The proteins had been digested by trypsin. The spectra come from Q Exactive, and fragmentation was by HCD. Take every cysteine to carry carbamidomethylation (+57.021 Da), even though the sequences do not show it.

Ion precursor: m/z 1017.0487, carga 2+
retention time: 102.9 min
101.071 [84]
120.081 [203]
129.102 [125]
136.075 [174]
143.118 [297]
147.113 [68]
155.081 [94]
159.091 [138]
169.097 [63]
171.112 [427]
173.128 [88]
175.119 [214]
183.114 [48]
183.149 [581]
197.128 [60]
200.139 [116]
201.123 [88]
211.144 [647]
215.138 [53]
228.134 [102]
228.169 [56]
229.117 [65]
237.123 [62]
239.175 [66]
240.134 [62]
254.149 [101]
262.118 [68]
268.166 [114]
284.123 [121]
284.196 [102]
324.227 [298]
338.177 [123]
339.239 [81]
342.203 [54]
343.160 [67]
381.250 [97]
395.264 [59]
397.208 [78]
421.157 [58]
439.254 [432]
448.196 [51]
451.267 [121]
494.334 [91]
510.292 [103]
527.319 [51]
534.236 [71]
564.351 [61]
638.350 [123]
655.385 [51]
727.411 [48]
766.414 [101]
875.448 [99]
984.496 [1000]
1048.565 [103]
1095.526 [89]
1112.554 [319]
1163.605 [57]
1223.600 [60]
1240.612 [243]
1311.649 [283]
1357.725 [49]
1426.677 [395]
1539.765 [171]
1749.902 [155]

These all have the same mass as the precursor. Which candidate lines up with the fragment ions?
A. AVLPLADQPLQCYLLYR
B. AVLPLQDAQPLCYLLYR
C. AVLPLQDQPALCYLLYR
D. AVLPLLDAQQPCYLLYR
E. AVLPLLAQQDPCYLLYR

Choice D (AVLPLLDAQQPCYLLYR). b and y ion matches: 12 for A, 12 for B, 12 for C, 17 for D and 14 for E.

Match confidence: almost certain
Explained peaks:
  175.119 y1 +R
  338.177 y2 +Y
  451.267 y3 +L
  564.351 y4 +L
  727.411 y5 +Y
  984.496 y7 +PC
  1112.554 y8 +Q
  1240.612 y9 +Q
  1311.649 y10 +A
  1426.677 y11 +D
  1539.765 y12 +L
  1749.902 y14 +PL
  875.448 y14 2+
  171.112 b2 +AV
  284.196 b3 +L
  381.250 b4 +P
  494.334 b5 +L
  1095.526 y8-NH3
  1223.600 y9-NH3
  143.118 a2
  183.149 LP-CO internal
  201.123 LD-CO internal
  211.144 LP internal
  229.117 LD internal
  324.227 LPL internal
  342.203 LLD internal
  421.157 PCY internal
  439.254 PLLD internal
  510.292 PLLDA internal
  534.236 PCYL internal
  638.350 PLLDAQ internal
  101.071 immonium Q
  136.075 immonium Y